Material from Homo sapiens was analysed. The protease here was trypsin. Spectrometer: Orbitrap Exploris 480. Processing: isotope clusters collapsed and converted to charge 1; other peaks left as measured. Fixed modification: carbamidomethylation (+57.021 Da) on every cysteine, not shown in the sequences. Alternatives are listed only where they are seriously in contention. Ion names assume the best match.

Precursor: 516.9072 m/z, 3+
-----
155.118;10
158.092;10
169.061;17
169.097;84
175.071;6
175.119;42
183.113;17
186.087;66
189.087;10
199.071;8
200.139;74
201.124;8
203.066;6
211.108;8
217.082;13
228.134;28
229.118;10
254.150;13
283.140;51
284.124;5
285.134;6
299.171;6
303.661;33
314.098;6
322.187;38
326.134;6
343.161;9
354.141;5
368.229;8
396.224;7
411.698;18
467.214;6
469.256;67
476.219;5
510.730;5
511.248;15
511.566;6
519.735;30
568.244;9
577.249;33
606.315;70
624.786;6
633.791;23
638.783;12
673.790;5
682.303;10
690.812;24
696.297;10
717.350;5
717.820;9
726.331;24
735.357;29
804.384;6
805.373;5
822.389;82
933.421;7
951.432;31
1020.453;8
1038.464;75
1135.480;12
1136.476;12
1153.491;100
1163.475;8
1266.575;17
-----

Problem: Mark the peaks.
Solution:
m/z 175.119: y1 +R
m/z 322.187: y2 +F
m/z 469.256: y3 +F
m/z 606.315: y4 +H
m/z 303.661: y4++
m/z 735.357: y5 +E
m/z 822.389: y6 +S
m/z 411.698: y6++
m/z 951.432: y7 +E
m/z 476.219: y7++
m/z 1038.464: y8 +S
m/z 519.735: y8++
m/z 1153.491: y9 +D
m/z 577.249: y9++
m/z 1266.575: y10 +L
m/z 633.791: y10++
m/z 690.812: y11++ +N
m/z 726.331: y12++ +A
m/z 169.097: b2 +PA
m/z 283.140: b3 +N
m/z 396.224: b4 +L
m/z 511.248: b5 +D
m/z 158.092: y1-NH3
m/z 717.350: y5-H2O
m/z 804.384: y6-H2O
m/z 933.421: y7-H2O
m/z 467.214: y7-H2O++
m/z 1020.453: y8-H2O
m/z 510.730: y8-H2O++
m/z 1135.480: y9-H2O
m/z 568.244: y9-H2O++
m/z 624.786: y10-H2O++
m/z 682.303: y11-NH3++
m/z 717.820: y12-NH3++
m/z 368.229: a4
m/z 175.071: internal DS-CO
m/z 186.087: internal AN
m/z 189.087: internal SE-CO
m/z 199.071: internal SE-H2O
m/z 200.139: internal NL-CO
m/z 201.124: internal LD-CO
m/z 203.066: internal DS
m/z 217.082: internal SE
m/z 228.134: internal NL
m/z 229.118: internal LD
m/z 285.134: internal HF
m/z 299.171: internal ANL
m/z 343.161: internal NLD
m/z 354.141: internal SEH
m/z 1136.476: y9-H2O 13C

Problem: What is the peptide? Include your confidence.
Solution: PANLDSESEHFFR (confidence 99%)